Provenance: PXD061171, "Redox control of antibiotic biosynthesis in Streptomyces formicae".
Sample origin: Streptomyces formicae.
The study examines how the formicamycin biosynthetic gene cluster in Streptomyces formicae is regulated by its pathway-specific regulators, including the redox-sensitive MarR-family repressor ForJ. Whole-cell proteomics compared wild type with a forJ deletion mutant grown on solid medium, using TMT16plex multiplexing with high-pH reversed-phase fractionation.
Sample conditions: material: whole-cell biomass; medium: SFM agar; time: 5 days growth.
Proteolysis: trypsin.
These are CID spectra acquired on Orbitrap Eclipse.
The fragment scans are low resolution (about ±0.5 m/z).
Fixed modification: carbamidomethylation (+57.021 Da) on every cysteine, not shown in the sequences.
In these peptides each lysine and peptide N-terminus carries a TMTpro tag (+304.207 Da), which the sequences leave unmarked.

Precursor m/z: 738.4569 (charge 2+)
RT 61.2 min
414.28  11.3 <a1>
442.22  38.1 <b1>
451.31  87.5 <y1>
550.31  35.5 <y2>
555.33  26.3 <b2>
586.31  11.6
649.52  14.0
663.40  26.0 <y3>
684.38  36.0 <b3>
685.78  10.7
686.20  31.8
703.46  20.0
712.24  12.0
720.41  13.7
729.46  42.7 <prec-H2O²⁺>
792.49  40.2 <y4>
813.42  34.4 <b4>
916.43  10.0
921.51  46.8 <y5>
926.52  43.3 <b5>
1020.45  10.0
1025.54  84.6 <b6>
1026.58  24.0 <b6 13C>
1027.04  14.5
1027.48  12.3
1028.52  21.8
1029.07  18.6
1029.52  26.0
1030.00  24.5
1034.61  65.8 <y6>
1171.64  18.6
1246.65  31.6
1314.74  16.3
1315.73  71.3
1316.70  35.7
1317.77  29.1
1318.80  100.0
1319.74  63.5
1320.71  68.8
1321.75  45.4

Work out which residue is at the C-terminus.
Lysine [K].

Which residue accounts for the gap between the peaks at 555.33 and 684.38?
The step is 129.05; glutamate (E) has residue mass 129.04 and matches it.

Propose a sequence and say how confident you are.
1. HLEELVK [99%]

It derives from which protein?
Probable cytochrome c oxidase subunit 2 (KY5_2141c, A0A291Q615), residues 275 to 281.